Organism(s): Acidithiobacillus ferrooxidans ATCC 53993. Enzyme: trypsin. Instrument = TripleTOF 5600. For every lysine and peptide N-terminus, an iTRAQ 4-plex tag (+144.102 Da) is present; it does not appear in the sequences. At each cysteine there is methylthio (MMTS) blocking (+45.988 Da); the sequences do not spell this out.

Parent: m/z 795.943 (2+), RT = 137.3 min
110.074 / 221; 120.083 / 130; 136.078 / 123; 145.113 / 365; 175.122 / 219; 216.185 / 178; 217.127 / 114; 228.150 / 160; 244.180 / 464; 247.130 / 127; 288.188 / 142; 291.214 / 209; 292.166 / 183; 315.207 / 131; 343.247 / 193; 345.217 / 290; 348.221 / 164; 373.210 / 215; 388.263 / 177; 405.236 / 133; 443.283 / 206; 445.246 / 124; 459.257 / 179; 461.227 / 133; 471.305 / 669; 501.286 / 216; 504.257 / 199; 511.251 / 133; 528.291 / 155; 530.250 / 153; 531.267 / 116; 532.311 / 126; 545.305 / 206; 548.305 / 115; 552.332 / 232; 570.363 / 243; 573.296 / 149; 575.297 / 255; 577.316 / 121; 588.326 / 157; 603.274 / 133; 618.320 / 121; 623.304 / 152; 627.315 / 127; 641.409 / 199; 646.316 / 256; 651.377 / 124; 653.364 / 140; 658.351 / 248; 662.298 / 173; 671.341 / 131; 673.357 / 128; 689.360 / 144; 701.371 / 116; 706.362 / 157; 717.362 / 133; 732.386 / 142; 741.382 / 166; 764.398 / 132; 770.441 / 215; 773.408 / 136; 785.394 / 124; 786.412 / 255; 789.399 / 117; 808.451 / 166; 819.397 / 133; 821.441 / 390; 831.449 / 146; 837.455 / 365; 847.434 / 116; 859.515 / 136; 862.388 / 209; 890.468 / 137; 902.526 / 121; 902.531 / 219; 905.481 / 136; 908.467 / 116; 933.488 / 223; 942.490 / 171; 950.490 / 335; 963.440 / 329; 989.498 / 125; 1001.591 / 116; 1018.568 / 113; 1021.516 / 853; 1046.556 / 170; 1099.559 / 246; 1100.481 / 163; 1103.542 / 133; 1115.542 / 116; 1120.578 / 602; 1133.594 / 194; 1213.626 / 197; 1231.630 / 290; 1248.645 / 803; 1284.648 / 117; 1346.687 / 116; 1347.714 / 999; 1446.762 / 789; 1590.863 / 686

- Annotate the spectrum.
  [(175.122, "y1"), (345.217, "y3"), (545.305, "y5"), (821.441, "y7"), (950.490, "y8"), (1021.516, "y9"), (1120.578, "y10"), (1248.645, "y11"), (1347.714, "y12"), (244.180, "b1"), (343.247, "b2"), (471.305, "b3"), (570.363, "b4"), (641.409, "b5"), (770.441, "b6"), (1231.630, "y11-NH3"), (216.185, "a1"), (136.078, "imm. Y")]

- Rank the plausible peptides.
  VVQVAEYLAEGIR
Conf.: near certain, 99%
Not ruled out: none in contention

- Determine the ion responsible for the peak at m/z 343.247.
  Assignment for m/z 343.247: b2, i.e. the first 2 residues (VV), charge 1+.

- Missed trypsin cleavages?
  No, none.

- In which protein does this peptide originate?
  (Fe-S)-binding protein (DN052_12620, A0A2W1K1M2), residues 311 to 323.